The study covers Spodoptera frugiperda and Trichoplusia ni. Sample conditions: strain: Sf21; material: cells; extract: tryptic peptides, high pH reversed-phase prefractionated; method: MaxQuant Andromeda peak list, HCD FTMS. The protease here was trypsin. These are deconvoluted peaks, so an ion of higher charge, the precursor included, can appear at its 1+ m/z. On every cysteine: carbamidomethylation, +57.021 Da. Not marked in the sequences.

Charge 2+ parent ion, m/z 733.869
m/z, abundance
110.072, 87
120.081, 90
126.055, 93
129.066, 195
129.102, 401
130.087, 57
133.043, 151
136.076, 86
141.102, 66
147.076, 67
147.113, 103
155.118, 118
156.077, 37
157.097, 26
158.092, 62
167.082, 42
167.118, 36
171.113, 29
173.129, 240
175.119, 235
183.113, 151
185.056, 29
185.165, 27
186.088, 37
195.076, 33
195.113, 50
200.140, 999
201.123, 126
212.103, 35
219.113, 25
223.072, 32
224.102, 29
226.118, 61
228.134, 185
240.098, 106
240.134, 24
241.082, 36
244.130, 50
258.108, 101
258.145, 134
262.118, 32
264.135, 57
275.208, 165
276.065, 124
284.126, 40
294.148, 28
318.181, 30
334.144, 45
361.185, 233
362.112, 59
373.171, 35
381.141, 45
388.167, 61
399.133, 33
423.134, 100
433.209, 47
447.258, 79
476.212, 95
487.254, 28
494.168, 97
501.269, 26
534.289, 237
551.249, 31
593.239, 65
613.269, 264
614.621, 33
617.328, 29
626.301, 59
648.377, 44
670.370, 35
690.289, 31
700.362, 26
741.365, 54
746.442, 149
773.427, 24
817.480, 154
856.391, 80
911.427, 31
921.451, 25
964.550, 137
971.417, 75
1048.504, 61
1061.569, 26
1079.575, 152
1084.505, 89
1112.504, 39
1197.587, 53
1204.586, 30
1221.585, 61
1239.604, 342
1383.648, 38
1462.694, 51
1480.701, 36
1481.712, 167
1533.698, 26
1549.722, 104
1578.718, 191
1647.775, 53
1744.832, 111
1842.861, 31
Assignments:
- 147.113: y1 +K
- 275.208: y2 +K
- 447.258: y4 +GD
- 534.289: y5 +S
- 746.442: y7 +VI
- 817.480: y8 +A
- 964.550: y9 +F
- 1079.575: y10 +D
- 1239.604: y11 +C
- 228.134: b2 +NI
- 388.167: b3 +C
- 129.102: y1-H2O
- 130.087: y1-NH3
- 1061.569: y10-H2O
- 1221.585: y11-H2O
- 200.140: a2
- 240.134: internal-ISG-H2O
- 258.145: internal-ISG
- 318.181: internal-FAV
- 373.171: internal-ISGD
- 423.134: internal-CDF
- 433.209: internal-DFAV
- 494.168: internal-CDFA
- 120.081: imm F
- 133.043: imm C(cam)
Ranking:
1. NICDFAVISGDKK: confident, 99%
Modifications: only the fixed ones | Chemical formula: C63H103N17O21S | Calculated mass: 1465.7235 Da | Cleavages seen: 9 of 12 | Protein's organism: Spodoptera frugiperda | Precursor neutral mass: 1465.723 Da | Order not fixed by the main ion series: N1-I2, V7-I8, G10-D11